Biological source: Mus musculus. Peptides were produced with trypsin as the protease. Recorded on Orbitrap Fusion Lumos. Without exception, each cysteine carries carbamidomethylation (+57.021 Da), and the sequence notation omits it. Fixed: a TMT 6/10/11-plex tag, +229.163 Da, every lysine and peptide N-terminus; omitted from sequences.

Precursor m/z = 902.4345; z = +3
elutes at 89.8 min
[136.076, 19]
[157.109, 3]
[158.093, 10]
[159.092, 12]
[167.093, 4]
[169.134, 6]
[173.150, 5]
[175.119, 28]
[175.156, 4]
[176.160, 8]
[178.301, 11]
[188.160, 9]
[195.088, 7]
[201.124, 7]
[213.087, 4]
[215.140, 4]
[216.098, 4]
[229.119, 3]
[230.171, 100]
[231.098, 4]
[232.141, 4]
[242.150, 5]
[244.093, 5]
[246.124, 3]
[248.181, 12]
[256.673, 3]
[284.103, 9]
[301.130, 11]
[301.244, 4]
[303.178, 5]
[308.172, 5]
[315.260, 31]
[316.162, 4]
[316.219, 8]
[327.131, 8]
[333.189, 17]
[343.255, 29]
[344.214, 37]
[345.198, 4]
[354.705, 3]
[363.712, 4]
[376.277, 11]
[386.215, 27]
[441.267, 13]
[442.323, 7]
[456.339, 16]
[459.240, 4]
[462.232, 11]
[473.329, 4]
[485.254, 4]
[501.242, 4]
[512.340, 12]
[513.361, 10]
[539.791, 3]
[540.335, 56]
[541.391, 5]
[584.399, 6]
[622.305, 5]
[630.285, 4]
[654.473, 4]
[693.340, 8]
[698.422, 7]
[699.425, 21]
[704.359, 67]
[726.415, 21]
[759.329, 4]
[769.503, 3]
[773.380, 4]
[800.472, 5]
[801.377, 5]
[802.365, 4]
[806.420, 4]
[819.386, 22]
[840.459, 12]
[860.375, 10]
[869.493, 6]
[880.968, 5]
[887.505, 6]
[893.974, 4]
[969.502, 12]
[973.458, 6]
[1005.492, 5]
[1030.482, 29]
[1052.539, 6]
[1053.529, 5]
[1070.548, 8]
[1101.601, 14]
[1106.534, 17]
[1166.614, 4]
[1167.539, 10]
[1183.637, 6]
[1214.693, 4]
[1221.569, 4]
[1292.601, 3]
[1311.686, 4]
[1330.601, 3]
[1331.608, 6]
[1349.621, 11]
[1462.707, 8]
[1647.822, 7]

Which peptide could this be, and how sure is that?
NPVWNETLQYHGITEEDM[Oxidation]QR
P(correct): 0.99

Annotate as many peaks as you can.
136.076 = imm(Y) | 157.109 = y1-H2O | 158.093 = y1-NH3 | 159.092 = imm(W) | 175.119 = y1 | 230.171 = whole tag | 303.178 = y2 | 308.172 = HGI internal | 316.219 = a1 | 344.214 = b1 | 386.215 = y3-CH4SO | 441.267 = b2 | 501.242 = y4-CH4SO | 512.340 = a3 | 540.335 = b3 | 630.285 = y5-CH4SO | 698.422 = a4 | 726.415 = b4 | 759.329 = y6-CH4SO | 840.459 = b5 | 860.375 = y7-CH4SO | 969.502 = b6 | 973.458 = y8-CH4SO | 1030.482 = y9-CH4SO | 1052.539 = b7-H2O | 1053.529 = b7-NH3 | 1070.548 = b7 | 1166.614 = b8-NH3 | 1167.539 = y10-CH4SO | 1183.637 = b8 | 1311.686 = b9 | 1330.601 = y11-CH4SO
Further peaks fit a co-eluting peptide: ILGADTSVDLEETGR [z=2] - 232.141 = y2 | 333.189 = y3 | 456.339 = b2 | 462.232 = y4 | 513.361 = b3 | 584.399 = b4 | 699.425 = b5 | 704.359 = y6 | 800.472 = b6 | 819.386 = y7 | 887.505 = b7 | 1005.492 = y9 | 1101.601 = b9 | 1106.534 = y10 | 1214.693 = b10 | 1221.569 = y11 | 1292.601 = y12 | 1349.621 = y13 | 1462.707 = y14